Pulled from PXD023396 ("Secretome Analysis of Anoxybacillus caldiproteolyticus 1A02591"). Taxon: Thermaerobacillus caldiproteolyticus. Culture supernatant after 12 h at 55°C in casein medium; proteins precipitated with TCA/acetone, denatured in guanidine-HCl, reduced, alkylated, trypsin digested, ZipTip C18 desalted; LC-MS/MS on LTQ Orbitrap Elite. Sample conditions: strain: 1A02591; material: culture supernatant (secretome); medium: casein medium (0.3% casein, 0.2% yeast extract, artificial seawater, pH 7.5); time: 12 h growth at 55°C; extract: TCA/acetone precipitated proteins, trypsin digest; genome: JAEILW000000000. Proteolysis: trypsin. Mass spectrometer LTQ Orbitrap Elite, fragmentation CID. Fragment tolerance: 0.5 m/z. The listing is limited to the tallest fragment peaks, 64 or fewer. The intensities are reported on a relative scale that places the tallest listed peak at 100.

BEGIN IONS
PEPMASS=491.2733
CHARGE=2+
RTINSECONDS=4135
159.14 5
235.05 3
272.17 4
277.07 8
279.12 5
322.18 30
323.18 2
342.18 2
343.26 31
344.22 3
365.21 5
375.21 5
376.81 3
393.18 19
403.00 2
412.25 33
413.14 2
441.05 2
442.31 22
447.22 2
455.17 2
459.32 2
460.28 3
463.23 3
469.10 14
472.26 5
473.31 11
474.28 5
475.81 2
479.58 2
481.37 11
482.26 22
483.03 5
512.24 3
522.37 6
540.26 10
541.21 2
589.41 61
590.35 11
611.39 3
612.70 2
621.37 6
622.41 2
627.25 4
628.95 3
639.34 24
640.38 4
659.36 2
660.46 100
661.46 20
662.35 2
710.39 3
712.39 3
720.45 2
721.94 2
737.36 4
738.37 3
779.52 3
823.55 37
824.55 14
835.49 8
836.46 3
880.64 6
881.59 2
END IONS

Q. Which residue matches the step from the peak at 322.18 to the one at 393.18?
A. Gap of 71.00 observed, consistent with residue mass 71.04 for alanine (A).

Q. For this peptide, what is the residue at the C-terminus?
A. K = lysine.

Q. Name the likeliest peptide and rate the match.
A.
* TGYAFVPVK [0.99]

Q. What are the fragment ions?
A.
y6 660.46
y5 589.41
y7 823.55
y7(2+) 412.25
y3 343.26
b3 322.18
b6 639.34
y4 442.31
precursor-H2O(2+) 482.26
y6 iso1 661.46
b4 393.18
y7 iso1 824.55
y5 iso1 590.35
b5 540.26
b8 835.49
b6-H2O 621.37
y8 880.64
b5-H2O 522.37
b4-H2O 375.21
b2 159.14
a4 365.21
b6 iso1 640.38
a6 611.39
a5 512.24
b8 iso1 836.46
y8 iso1 881.59
b5 iso1 541.21
b6-H2O iso1 622.41

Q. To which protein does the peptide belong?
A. Spore germination cell wall hydrolase CwlJ-like protein (HNR31_003248, A0A7W0C074), residues 146 to 154.

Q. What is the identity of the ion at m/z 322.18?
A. At m/z 322.18: b3, corresponding to the first 3 residues (TGY), charge 1+.

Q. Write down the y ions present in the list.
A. y3, y4, y5, y6, y7 and y8.